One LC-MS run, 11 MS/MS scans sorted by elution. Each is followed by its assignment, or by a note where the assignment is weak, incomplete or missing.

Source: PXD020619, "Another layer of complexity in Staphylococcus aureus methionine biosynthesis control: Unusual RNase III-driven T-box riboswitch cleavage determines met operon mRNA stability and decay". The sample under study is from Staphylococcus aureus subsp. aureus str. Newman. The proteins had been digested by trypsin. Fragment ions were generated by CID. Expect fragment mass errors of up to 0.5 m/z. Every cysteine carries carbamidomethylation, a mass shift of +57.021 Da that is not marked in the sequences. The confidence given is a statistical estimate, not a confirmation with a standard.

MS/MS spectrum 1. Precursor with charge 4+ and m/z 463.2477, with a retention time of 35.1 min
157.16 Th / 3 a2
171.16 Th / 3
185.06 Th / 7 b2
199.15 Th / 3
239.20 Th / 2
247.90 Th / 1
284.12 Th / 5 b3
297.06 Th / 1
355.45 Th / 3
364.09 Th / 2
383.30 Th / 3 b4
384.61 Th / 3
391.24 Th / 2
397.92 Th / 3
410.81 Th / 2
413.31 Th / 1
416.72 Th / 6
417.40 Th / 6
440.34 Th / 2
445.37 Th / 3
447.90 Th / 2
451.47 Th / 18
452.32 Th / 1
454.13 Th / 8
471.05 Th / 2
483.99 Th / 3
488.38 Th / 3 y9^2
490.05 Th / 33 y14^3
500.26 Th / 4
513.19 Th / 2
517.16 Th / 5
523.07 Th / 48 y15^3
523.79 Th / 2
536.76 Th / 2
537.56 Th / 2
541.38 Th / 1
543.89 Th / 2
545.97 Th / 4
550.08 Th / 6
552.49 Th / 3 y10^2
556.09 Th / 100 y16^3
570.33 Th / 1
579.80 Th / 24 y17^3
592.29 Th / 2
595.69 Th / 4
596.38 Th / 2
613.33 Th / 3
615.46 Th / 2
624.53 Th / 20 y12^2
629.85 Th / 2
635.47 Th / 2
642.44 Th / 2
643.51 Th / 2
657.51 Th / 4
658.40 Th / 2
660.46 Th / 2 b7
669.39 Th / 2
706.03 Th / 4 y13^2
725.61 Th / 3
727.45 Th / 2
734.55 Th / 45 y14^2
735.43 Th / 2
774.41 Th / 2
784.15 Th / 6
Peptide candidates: {"IAVVGYGSQGHAHAQNLK": "99%"}
Matched intensity: 66%; Bonds covered: 9 of 17

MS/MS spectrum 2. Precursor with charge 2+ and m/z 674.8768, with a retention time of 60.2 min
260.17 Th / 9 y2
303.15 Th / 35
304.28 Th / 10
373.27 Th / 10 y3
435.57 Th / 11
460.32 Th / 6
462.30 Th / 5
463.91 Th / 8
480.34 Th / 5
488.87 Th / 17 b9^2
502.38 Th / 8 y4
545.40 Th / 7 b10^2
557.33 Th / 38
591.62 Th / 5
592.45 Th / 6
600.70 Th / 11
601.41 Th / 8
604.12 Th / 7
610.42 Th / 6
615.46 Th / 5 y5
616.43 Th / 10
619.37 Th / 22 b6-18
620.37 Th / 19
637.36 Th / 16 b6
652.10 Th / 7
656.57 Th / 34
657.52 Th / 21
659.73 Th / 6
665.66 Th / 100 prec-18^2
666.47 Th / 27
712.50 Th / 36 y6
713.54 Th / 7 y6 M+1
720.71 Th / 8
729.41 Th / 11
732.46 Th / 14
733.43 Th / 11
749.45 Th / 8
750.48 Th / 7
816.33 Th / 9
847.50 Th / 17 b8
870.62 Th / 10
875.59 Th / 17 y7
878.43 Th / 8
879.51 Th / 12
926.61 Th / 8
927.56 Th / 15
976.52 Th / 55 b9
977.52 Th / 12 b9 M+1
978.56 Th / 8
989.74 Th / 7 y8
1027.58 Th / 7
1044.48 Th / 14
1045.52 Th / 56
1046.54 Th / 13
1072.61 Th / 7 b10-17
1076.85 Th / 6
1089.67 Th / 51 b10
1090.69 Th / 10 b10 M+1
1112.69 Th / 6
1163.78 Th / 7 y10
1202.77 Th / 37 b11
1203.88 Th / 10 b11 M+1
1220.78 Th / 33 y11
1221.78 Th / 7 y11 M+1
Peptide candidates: {"KGSSNYPIEILK": "99%"}
Matched intensity: 49%; Bonds covered: 10 of 11

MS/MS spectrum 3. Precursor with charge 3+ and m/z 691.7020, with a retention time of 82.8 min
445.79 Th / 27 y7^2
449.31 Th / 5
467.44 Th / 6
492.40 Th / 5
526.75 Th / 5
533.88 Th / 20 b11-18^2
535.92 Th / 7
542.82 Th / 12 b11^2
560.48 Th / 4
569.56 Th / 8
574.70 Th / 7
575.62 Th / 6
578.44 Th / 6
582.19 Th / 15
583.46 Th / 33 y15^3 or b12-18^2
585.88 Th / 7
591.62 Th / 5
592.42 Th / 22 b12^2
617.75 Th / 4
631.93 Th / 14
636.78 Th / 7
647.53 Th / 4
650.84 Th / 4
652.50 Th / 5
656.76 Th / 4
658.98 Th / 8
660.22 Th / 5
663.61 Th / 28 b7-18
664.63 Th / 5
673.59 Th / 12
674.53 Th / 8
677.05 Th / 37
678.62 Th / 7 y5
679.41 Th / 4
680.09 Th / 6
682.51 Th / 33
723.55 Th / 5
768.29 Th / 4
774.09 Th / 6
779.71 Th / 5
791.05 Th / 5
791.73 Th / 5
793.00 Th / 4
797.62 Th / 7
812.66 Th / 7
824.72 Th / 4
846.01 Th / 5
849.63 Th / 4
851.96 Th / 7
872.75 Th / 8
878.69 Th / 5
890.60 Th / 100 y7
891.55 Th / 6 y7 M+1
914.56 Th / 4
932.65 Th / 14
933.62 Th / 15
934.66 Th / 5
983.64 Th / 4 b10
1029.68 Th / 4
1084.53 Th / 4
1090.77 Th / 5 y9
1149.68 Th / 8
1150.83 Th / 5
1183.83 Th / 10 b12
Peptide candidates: {"IGVGRPTNGMTVPDYVLQR": "90%"}
Matched intensity: 42%; Bonds covered: 4 of 18

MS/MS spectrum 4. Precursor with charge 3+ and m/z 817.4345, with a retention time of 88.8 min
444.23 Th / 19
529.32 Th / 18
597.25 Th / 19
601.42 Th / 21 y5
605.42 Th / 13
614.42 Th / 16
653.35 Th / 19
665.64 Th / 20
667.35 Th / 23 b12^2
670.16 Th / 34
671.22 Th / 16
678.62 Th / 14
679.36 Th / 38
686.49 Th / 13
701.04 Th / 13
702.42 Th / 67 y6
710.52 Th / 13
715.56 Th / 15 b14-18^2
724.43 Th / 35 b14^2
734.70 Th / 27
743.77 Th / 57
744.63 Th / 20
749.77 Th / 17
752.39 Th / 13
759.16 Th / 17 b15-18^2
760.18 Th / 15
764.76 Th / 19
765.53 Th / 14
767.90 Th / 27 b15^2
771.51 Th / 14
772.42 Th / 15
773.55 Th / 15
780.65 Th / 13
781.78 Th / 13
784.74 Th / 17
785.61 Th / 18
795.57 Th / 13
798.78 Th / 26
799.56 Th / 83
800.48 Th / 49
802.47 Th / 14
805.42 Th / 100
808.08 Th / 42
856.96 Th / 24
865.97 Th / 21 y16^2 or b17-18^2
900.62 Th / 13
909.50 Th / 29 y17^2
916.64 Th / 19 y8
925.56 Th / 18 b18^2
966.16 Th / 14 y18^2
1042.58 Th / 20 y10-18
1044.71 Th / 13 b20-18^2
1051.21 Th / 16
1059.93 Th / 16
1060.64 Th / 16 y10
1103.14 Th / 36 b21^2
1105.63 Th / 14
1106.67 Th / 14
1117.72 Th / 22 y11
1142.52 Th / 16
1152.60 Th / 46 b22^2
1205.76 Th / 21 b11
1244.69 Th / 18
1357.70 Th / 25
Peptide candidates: {"ALFSTISDRDVQGGSTITQQVVK": "99%"}
Matched intensity: 32%; Bonds covered: 11 of 22

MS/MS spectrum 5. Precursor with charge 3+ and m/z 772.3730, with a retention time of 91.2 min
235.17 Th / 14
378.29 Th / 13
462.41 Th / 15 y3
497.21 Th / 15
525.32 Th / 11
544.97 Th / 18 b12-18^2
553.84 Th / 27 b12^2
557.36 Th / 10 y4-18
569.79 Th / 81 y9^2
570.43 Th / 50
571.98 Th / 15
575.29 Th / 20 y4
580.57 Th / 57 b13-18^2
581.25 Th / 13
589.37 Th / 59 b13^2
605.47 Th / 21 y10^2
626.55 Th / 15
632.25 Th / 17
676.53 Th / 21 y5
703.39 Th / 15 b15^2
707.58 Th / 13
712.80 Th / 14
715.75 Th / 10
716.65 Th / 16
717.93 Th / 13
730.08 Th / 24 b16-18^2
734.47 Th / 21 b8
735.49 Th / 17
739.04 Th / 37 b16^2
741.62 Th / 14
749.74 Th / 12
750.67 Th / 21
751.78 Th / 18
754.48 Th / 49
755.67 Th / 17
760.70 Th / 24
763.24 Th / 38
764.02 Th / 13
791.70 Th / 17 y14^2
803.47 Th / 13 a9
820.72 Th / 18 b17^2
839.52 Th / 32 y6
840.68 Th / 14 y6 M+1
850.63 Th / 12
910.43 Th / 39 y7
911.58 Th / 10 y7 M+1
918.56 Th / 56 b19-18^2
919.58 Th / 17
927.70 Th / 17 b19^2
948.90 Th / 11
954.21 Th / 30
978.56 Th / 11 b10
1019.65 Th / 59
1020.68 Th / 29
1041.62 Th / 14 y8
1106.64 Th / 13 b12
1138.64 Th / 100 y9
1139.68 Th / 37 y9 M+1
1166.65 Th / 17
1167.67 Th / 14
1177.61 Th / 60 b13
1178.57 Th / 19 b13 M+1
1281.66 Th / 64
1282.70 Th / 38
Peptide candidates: {"ANSGHPGLPM(ox)GAAPMAYTLWTR": "98%"}
Matched intensity: 55%; Bonds covered: 10 of 21

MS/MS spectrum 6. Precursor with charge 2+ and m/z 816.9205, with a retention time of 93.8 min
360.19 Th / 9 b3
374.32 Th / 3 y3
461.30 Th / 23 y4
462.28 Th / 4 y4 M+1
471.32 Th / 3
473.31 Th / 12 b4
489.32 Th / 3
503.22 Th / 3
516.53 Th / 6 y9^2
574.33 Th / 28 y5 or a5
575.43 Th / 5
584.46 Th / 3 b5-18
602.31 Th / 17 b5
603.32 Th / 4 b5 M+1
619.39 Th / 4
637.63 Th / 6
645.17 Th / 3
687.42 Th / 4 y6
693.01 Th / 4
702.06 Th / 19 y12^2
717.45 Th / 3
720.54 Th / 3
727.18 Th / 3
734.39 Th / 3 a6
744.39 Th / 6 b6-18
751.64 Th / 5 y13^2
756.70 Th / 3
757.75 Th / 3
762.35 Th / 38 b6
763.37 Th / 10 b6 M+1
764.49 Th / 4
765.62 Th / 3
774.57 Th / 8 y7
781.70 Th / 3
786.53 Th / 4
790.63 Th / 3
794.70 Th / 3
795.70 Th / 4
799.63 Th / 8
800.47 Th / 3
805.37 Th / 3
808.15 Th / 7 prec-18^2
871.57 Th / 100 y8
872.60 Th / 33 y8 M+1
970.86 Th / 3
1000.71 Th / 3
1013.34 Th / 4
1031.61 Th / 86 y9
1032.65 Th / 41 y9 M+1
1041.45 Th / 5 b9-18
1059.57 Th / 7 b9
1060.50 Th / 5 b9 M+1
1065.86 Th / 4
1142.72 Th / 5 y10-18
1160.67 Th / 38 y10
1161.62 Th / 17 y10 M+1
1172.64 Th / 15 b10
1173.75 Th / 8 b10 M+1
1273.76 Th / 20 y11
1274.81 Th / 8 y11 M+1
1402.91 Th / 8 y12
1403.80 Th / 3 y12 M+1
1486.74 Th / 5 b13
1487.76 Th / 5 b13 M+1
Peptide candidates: {"MVELECPSIISQVK": "99%"}
Matched intensity: 87%; Bonds covered: 12 of 13

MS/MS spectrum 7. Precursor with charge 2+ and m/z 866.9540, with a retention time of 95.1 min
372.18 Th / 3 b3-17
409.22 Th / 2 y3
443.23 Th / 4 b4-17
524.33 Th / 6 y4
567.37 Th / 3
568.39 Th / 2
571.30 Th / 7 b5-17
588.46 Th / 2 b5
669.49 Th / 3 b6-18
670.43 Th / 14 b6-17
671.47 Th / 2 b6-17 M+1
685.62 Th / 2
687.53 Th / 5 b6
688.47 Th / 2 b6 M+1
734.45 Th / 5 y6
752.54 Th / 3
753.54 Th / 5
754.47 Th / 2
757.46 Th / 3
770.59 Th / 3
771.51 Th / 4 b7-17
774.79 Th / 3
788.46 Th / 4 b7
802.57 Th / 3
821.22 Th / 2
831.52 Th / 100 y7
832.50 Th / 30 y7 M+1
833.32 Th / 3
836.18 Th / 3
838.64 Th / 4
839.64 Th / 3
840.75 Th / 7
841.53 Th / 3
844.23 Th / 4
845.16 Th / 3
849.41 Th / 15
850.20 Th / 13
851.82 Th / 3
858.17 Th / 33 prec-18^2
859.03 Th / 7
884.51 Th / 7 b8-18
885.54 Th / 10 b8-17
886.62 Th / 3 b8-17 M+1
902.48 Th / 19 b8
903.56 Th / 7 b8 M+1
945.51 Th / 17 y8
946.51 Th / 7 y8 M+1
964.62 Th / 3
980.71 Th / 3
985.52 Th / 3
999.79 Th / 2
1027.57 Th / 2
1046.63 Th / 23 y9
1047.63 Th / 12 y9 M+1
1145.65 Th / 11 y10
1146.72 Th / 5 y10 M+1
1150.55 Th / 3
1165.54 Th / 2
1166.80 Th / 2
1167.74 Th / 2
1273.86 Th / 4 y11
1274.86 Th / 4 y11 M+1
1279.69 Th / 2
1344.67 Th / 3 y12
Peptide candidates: {"QLFAQVTNPPIDAYR": "99%"}
Matched intensity: 74%; Bonds covered: 9 of 14

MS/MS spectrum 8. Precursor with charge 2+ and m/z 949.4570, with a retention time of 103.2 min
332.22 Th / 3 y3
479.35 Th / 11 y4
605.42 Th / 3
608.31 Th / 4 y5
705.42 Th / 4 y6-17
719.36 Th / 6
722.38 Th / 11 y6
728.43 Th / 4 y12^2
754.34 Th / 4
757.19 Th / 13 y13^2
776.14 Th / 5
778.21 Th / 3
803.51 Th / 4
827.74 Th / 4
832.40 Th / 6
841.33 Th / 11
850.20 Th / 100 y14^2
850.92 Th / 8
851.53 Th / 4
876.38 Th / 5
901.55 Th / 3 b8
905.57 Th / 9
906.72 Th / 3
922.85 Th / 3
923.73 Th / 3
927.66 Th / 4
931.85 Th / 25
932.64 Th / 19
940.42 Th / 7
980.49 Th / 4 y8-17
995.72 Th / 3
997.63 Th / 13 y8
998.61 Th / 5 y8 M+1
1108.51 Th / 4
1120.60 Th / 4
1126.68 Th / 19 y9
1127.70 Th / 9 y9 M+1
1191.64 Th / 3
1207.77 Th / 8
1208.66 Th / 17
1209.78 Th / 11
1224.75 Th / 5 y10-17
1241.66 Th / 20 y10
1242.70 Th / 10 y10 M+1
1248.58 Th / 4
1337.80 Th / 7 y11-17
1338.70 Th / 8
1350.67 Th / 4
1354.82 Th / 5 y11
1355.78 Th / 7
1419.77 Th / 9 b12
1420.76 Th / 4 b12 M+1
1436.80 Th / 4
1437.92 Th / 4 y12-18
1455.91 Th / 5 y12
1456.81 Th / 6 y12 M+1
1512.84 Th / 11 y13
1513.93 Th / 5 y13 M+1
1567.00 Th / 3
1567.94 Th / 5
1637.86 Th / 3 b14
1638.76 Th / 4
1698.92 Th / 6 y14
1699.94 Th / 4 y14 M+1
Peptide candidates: {"AQWGTLDEFKNEFANK": "99%"}
Matched intensity: 58%; Bonds covered: 12 of 15

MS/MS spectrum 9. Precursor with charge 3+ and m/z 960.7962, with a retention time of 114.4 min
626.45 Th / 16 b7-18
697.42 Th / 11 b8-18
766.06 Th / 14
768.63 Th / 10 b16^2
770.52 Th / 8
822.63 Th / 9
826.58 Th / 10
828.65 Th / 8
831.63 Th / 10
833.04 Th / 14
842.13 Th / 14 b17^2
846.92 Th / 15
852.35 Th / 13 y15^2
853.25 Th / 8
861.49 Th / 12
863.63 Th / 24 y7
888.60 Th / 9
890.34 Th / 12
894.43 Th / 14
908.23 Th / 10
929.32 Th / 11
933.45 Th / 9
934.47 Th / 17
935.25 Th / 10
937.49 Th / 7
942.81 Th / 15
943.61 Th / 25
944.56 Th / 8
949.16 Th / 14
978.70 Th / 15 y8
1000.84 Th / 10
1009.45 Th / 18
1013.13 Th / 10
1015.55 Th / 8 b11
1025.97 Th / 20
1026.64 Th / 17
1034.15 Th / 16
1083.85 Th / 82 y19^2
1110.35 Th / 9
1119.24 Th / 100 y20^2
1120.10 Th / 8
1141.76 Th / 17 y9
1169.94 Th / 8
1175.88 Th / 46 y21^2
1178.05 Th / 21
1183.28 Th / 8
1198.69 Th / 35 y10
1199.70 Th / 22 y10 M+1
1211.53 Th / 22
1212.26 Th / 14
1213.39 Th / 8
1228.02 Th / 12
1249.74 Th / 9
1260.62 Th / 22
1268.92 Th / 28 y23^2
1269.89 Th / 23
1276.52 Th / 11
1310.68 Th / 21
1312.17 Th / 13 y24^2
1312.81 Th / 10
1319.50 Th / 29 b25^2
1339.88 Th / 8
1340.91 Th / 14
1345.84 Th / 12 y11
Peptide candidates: {"GTVSGEIADGKYGENGFGYDPIFYVPK": "99%"}
Matched intensity: 46%; Bonds covered: 13 of 26

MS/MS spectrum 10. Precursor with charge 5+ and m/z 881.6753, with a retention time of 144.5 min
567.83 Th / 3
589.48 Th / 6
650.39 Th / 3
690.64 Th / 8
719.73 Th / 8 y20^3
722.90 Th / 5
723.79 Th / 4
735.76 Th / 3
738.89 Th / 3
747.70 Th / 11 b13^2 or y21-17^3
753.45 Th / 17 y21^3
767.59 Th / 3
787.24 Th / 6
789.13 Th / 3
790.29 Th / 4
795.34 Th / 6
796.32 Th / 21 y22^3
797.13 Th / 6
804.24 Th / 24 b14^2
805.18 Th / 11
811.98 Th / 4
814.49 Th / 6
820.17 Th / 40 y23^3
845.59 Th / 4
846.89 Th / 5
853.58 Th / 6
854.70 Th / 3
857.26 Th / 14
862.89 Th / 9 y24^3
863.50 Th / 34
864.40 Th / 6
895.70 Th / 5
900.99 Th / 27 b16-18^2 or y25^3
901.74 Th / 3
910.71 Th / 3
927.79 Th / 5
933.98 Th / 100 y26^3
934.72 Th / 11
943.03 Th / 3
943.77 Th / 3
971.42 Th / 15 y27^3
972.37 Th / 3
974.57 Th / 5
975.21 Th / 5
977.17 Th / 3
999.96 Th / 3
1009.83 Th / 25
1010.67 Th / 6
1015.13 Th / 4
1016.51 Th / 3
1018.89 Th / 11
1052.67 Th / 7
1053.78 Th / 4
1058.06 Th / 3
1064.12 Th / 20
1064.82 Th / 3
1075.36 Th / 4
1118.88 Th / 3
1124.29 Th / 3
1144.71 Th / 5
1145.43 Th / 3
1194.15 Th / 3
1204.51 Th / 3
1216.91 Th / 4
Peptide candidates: {"FGEPSKEAQEIYNIVLEAETSAIQAIKPGIPLKDIDHIAR": "90%"}
Matched intensity: 46%; Bonds covered: 7 of 39

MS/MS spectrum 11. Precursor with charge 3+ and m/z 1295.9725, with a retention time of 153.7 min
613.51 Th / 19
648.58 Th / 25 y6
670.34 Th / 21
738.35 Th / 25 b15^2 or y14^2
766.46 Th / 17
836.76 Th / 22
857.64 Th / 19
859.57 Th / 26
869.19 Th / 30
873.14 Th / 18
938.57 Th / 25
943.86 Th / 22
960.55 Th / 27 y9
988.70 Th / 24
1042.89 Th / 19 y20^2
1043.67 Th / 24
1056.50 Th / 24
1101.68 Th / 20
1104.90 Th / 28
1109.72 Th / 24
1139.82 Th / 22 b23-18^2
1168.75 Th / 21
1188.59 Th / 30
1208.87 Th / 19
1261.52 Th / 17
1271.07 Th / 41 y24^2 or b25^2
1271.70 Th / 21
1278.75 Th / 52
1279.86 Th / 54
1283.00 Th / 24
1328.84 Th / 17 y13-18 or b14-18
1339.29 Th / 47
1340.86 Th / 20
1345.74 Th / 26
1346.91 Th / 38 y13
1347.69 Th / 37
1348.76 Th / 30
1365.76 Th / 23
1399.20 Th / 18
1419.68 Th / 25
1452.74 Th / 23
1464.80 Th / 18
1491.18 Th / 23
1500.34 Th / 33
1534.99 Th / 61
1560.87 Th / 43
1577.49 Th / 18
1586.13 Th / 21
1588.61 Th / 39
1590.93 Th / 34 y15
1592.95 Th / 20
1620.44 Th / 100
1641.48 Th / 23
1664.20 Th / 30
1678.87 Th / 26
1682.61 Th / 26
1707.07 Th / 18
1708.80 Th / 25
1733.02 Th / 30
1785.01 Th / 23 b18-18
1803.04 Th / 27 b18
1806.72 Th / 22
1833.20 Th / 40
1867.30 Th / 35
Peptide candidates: {"SIMGVMSLGVGKDAEITIYADGSDESDAIQAISDVLSK": "60%", "something unlisted": "40%"}